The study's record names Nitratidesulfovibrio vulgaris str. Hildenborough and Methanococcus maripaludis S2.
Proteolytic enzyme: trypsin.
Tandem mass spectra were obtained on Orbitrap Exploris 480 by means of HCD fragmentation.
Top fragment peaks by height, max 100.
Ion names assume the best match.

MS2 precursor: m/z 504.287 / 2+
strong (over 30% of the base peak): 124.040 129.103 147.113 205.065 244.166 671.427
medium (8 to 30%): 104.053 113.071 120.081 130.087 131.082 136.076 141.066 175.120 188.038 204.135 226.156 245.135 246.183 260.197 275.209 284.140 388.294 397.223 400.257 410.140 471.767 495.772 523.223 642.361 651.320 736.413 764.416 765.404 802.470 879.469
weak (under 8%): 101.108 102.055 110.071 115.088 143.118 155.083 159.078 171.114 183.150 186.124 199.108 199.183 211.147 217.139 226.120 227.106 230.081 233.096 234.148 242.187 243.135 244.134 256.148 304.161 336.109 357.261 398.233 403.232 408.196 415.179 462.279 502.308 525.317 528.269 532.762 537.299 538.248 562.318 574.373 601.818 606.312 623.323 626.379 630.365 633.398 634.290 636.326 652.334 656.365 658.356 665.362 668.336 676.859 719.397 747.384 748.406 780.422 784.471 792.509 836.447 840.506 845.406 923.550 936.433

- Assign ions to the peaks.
  147.113 -> y1 +K, 244.166 -> y2 +P, 633.398 -> y5 +YLL, 879.469 -> y7 +DM, 651.320 -> b5, 129.103 -> y1-H2O, 130.087 -> y1-NH3, 226.156 -> y2-H2O, 226.120 -> b2-H2O, 227.106 -> b2-NH3, 634.290 -> b5-NH3, 747.384 -> b6-NH3, 101.108 -> a1, 623.323 -> a5, 495.772 -> prec-NH3^2, 408.196 -> MYL internal, 410.140 -> DMY internal, 523.223 -> DMYL internal, 104.053 -> Imm-M, 136.076 -> Imm-Y

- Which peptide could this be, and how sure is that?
  KDMYLLPK 99%
Likely co-fragmented peptide: GM[Oxidation]MPWLKK [z=2] - 205.065 -> b2, 275.209 -> y2, 388.294 -> y3, 574.373 -> y4, 671.427 -> y5, 802.470 -> y6